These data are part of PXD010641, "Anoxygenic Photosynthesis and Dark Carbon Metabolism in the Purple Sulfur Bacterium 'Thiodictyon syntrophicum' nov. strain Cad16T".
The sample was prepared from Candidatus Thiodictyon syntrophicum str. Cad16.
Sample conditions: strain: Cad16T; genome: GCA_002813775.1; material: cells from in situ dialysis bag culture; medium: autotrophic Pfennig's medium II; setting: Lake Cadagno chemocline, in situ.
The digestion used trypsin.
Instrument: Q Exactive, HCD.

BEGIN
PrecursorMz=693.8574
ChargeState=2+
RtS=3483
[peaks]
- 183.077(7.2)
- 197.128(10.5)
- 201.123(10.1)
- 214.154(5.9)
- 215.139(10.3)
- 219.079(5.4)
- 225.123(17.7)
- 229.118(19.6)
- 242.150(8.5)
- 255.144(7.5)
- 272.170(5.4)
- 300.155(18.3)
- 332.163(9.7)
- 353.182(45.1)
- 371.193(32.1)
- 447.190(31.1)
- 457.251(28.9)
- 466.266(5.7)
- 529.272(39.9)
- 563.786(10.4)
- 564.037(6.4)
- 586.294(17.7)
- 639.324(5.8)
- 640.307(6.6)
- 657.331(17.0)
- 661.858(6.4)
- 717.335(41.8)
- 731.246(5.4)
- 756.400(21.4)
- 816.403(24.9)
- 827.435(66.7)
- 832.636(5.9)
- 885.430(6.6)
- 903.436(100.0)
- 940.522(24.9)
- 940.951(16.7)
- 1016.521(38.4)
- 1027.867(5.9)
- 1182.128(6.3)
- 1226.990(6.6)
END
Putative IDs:
- DLAM(ox)IAVQGPEAR, firm
Elemental formula: C58H99N17O20S
Theoretical neutral mass: 1385.6973 Da
Protein: Aminomethyltransferase (gcvT, A0A2K8UCY2)
Protein positions: 141-153
Assigned peaks: 201.12 = a2; 229.12 = b2; 300.16 = b3; 332.16 = internal LAM(ox); 447.19 = b4; 529.27 = y5; 639.32 = y6-H2O; 640.31 = y6-NH3; 657.33 = y6; 661.86 = parent-CH4SO++; 756.40 = y7; 827.44 = y8; 940.52 = y9
Looks chimeric with: ELQISVMEGGAPR (2+, m/z 693.86): 272.17 = y2; 371.19 = b3; 457.25 = y5; 586.29 = y6; 717.34 = y7; 816.40 = y8; 903.44 = y9; 1016.52 = y10